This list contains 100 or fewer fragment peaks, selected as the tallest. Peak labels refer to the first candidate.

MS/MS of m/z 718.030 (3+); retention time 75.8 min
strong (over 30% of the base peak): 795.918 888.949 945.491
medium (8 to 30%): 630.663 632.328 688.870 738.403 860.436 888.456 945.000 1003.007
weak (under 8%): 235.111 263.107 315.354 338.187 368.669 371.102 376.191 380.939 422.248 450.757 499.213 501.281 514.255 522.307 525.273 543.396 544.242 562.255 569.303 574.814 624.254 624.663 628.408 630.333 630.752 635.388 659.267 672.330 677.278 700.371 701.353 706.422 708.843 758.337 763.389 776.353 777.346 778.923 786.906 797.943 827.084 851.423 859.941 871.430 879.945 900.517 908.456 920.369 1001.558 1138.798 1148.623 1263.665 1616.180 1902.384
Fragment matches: 338.187 = y2 +YR; 522.307 = y4 +AL; 635.388 = y5 +L; 706.422 = y6 +A; 422.248 = y7²⁺ +H; 900.517 = y8 +G; 450.757 = y8²⁺; 1001.558 = y9 +T; 501.281 = y9²⁺; 1148.623 = y10 +F; 574.814 = y10²⁺; 1263.665 = y11 +D; 632.328 = y11²⁺; 688.870 = y12²⁺ +I; 738.403 = y13²⁺ +V; 795.918 = y14²⁺ +D; 860.436 = y15²⁺ +Q(deam); 888.949 = y16²⁺ +G; 945.491 = y17²⁺ +L; 630.663 = y17³⁺; 1003.007 = y18²⁺ +D; 263.107 = b2 +FD; 376.191 = b3 +L; 562.255 = b5 +GQ(deam); 677.278 = b6 +D; 776.353 = b7 +V; 851.423 = b16²⁺; 786.906 = y14-H2O²⁺; 879.945 = y16-H2O²⁺; 544.242 = b5-H2O; 659.267 = b6-H2O; 758.337 = b7-H2O; 871.430 = b8-H2O; 235.111 = a2
Hits:
1. FDLGQ(deam)DVIDFTGHALALYR (0.99)
Molecular formula: C99H146N24O30 | Share of listed intensity explained: 85% | Cleavages seen: 17 of 18 | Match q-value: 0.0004

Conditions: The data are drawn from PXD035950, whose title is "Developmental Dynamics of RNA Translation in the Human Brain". The sample under study is from Homo sapiens. Experimental condition: material: cerebral cortex; time: adult. The proteins underwent trypsin digestion. Instrument: LTQ Orbitrap Velos; fragmentation: CID.